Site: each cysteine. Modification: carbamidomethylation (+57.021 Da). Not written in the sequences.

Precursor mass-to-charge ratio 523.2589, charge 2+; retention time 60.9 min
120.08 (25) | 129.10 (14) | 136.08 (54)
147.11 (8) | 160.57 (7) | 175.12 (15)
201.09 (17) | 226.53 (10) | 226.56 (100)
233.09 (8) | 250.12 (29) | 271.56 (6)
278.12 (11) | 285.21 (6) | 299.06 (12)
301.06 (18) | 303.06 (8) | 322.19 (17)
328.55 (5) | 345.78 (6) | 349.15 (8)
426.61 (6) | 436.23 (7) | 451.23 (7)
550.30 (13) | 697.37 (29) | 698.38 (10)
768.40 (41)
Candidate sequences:
1. NYAFVEFR: 99%
Calculated monoisotopic mass: 1044.5029 Da
Error: +0.4 ppm
Intensity explained: 50%
Backbone bonds with an ion: 6 of 7
Residues the ladder does not order: N1-Y2
What each peak is: Imm-F 120.08 | Imm-Y 136.08 | y1 175.12 | a2 250.12 | b2 278.12 | y2 322.19 | b3 349.15 | y3 451.23 | y4 550.30 | y5 697.37 | y6 768.40

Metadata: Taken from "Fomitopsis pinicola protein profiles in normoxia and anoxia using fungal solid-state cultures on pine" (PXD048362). Origin (species): Fomitopsis pinicola. Proteins were proteolysed with trypsin. Data acquired on Orbitrap Exploris 480.